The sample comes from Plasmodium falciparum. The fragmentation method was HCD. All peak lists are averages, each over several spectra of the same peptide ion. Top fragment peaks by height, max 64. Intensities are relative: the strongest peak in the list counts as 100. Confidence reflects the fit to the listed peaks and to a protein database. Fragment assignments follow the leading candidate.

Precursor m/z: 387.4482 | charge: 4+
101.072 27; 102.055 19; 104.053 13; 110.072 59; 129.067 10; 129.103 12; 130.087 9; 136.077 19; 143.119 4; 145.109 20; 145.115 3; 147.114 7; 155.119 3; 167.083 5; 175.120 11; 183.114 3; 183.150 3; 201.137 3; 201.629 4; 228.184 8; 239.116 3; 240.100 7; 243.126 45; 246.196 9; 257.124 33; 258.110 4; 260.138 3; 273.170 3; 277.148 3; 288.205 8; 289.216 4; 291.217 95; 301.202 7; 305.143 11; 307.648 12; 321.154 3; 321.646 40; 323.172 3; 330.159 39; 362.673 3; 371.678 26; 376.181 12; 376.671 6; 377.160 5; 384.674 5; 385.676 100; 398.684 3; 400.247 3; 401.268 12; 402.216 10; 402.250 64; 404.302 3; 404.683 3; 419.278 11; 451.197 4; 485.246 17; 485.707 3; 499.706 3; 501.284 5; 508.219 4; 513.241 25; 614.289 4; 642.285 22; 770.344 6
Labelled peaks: 101.072 = imm(Q) | 102.055 = imm(E) | 104.053 = imm(M) | 110.072 = imm(H) | 145.109 = tag ion | 201.629 = y_2-NH3^2 | 240.100 = int. EQ-H2O | 257.124 = b_3^2 | 258.110 = int. EQ | 277.148 = a_1 | 291.217 = y_1 | 305.143 = b_1 | 321.646 = b_4^2 | 376.181 = b_2 | 376.671 = b_5-H2O^2 | 377.160 = b_5-NH3^2 | 385.676 = b_5^2 | 401.268 = y_2-H2O | 402.250 = y_2-NH3 | 419.278 = y_2 | 451.197 = b_6^2 | 485.246 = a_3 | 499.706 = b_7-NH3^2 | 508.219 = b_7^2 | 513.241 = b_3 | 614.289 = a_4 | 642.285 = b_4 | 770.344 = b_5
Peptide: [iTRAQ4plex]-C[Carbamidomethyl]AHEQMNIQK[iTRAQ4plex] - firm, 99%
Modified residues: an iTRAQ 4-plex tag on the N-terminus, carbamidomethylation on C1 and an iTRAQ 4-plex tag on K10 | Share of listed intensity explained: 68% | Bonds covered: 9 of 9 | Order not shown by the fragments: none